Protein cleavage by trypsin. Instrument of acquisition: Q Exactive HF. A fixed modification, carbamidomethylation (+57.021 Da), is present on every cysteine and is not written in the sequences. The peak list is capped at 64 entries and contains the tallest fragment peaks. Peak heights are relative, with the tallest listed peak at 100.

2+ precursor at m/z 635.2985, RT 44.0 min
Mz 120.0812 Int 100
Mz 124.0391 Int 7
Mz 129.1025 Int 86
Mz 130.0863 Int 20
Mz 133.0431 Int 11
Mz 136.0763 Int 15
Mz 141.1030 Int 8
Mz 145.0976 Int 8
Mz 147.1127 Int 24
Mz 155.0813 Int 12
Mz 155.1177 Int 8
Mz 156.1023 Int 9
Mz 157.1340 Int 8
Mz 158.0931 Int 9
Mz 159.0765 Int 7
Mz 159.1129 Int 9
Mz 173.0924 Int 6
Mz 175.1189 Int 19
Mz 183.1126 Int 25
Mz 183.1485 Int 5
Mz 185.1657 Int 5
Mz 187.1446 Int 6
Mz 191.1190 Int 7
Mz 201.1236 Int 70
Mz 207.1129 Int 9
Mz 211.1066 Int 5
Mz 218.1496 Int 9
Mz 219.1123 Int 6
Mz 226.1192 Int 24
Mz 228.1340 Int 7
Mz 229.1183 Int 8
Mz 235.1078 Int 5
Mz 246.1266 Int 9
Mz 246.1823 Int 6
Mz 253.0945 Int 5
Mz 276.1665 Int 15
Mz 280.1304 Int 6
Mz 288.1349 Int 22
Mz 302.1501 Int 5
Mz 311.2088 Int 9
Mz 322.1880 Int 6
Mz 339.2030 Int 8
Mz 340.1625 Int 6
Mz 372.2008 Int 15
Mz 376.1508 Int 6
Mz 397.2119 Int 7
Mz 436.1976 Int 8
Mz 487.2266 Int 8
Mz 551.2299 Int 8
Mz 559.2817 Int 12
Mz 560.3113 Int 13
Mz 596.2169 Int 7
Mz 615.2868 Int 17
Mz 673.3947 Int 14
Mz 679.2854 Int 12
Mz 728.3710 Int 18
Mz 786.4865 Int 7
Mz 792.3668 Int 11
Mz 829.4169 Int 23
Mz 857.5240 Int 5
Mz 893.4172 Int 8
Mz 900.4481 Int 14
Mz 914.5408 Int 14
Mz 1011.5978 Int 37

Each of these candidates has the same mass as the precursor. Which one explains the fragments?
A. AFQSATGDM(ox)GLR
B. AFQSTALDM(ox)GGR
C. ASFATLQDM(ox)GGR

C, that is, ASFATLQDM(ox)GGR. In terms of matched b and y ions, the counts are 2 for A, 4 for B and 7 for C.

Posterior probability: 99%
Annotation: 120.0812 -> immonium F, 158.0931 -> y1-NH3, 159.0765 -> b2, 175.1189 -> y1, 288.1349 -> b3-H2O, 372.2008 -> y4-CH4SO, 436.1976 -> y4, 487.2266 -> y5-CH4SO, 551.2299 -> y5, 615.2868 -> y6-CH4SO, 679.2854 -> y6, 728.3710 -> y7-CH4SO, 792.3668 -> y7, 829.4169 -> y8-CH4SO, 893.4172 -> y8, 900.4481 -> y9-CH4SO
Another precursor seems to contribute: MKPGAILINASR [z=2] - 560.3113 -> y5, 673.3947 -> y6, 786.4865 -> y7, 857.5240 -> y8, 914.5408 -> y9, 1011.5978 -> y10